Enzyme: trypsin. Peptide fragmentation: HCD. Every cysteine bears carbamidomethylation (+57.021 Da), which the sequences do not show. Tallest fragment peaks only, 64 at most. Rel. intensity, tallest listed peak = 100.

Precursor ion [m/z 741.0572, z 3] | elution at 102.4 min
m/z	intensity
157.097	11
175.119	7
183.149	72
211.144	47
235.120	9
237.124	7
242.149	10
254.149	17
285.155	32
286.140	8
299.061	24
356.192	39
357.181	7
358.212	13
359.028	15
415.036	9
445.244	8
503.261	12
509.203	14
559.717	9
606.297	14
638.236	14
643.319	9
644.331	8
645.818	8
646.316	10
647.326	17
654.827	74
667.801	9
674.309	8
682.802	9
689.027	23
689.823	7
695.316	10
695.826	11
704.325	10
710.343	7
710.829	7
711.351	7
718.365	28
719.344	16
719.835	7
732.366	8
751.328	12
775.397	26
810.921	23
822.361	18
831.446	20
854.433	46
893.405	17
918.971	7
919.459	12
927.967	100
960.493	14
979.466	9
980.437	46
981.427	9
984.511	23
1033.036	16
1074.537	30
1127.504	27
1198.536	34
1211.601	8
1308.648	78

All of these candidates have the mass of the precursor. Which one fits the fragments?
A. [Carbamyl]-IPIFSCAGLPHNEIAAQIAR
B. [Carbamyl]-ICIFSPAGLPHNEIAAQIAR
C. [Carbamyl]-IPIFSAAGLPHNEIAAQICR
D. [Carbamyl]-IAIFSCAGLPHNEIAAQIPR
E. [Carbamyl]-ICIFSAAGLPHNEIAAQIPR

It is C, [Carbamyl]-IPIFSAAGLPHNEIAAQICR.

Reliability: 99%
Peak labels:
| m/z | ion |
|---|---|
| 927.967 | y17++ |
| 1308.648 | y11 |
| 654.827 | y11++ |
| 183.149 | internal PI-CO |
| 211.144 | internal PI |
| 854.433 | y16++ |
| 1074.537 | y9 |
| 718.365 | y6 |
| 775.397 | y14++ |
| 810.921 | y15++ |
| 689.027 | y19+++ |
| 984.511 | y18++ |
| 831.446 | y7 |
| 647.326 | y5 |
| 254.149 | b2 |
| 1033.036 | y19++ |
| 960.493 | y8 |
| 606.297 | y10++ |
| 358.212 | internal PIF |
| 919.459 | y17-NH3++ |
| 157.097 | b1 |
| 242.149 | internal QI |
| 646.316 | y11-NH3++ |
| 235.120 | internal PH |
| 1211.601 | y10 |
| 645.818 | y11-H2O++ |
| 445.244 | internal PIFS |
| 918.971 | y17-H2O++ |
| 175.119 | y1 |